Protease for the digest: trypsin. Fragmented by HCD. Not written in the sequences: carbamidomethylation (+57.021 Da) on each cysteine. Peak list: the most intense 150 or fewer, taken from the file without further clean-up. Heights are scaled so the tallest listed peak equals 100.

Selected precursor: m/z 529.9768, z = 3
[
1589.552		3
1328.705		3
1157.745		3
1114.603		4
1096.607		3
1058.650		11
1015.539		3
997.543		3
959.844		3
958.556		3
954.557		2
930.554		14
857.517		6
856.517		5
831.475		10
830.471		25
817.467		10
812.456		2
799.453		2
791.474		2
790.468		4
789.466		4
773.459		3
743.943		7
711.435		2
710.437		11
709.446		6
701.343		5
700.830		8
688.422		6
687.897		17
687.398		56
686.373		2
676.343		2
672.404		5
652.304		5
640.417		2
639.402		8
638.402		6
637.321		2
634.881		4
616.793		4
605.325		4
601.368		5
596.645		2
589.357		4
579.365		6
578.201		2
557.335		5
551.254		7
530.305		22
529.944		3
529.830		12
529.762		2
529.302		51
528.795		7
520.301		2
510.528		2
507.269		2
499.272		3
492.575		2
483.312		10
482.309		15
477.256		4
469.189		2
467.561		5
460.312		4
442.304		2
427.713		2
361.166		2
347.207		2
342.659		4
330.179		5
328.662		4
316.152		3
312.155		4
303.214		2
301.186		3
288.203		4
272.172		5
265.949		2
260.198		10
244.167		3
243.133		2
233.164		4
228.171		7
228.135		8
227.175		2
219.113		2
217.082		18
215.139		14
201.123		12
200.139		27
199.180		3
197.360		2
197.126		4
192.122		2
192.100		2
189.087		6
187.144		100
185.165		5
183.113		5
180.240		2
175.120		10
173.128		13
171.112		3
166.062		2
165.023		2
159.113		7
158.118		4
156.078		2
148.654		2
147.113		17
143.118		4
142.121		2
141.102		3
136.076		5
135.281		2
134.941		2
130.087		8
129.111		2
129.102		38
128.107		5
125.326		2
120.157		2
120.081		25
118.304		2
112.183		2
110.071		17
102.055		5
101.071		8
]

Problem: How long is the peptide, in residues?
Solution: The peptide has 14 residues.

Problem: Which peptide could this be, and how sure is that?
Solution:
1. TLSEVKLEVETVIK [99%]

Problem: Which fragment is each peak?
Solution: 147.113 y1, 260.198 y2, 460.312 y4, 589.357 y5, 688.422 y6, 817.467 y7, 930.554 y8, 1058.650 y9, 579.365 y10^2, 687.398 y12^2, 743.943 y13^2, 215.139 b2, 129.102 y1-18, 130.087 y1-17, 442.304 y4-18, 799.453 y7-18, 634.881 y11-18^2, 197.126 b2-18, 187.144 a2, 316.152 int(SEV), 102.055 imm E, 687.897 y12^2 M+1

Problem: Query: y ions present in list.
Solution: y1, y2, y4, y5, y6, y7, y8, y9, y10, y12 and y13.

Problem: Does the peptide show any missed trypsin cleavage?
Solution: The peptide has 1, after K6.

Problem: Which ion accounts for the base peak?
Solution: At m/z 187.144 the ion is a2, which denotes the first 2 residues (TL), charge 1+, minus CO.